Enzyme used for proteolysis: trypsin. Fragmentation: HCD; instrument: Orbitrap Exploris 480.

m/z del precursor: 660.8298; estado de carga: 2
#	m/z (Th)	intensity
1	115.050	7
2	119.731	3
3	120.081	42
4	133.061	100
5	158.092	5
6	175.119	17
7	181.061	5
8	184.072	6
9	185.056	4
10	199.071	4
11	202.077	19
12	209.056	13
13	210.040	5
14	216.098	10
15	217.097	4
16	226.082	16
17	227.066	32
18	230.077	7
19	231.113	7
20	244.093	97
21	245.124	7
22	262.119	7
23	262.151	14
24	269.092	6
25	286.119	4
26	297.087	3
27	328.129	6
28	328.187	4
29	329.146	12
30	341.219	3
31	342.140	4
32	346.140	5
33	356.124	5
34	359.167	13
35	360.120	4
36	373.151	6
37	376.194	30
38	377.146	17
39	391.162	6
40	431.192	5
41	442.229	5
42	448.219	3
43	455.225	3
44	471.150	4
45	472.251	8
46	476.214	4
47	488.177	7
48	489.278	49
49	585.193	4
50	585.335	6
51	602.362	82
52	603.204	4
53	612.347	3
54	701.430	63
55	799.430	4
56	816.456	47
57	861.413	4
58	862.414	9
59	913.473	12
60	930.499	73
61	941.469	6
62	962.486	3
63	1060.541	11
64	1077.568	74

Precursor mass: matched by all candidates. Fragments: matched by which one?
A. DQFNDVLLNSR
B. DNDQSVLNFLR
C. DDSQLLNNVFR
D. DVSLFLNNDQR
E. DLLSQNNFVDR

Choice A, DQFNDVLLNSR. Matched fragment ions of the b and y series: 11 for A, 2 for B, 1 for C, 1 for D and 1 for E.

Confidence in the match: 99%
What each peak is: 175.119 -> y1, 262.151 -> y2, 376.194 -> y3, 489.278 -> y4, 602.362 -> y5, 701.430 -> y6, 816.456 -> y7, 930.499 -> y8, 1077.568 -> y9, 244.093 -> b2, 391.162 -> b3, 158.092 -> y1-17, 245.124 -> y2-17, 359.167 -> y3-17, 472.251 -> y4-17, 585.335 -> y5-17, 799.430 -> y7-17, 913.473 -> y8-17, 1060.541 -> y9-17, 226.082 -> b2-18, 227.066 -> b2-17, 373.151 -> b3-18, 488.177 -> b4-17, 603.204 -> b5-17, 216.098 -> a2, 230.077 -> int. ND, 262.119 -> int. FN, 328.187 -> int. DVL, 329.146 -> int. NDV, 341.219 -> int. LLN, 377.146 -> int. FND, 442.229 -> int. NDVL, 476.214 -> int. FNDV, 120.081 -> immonium F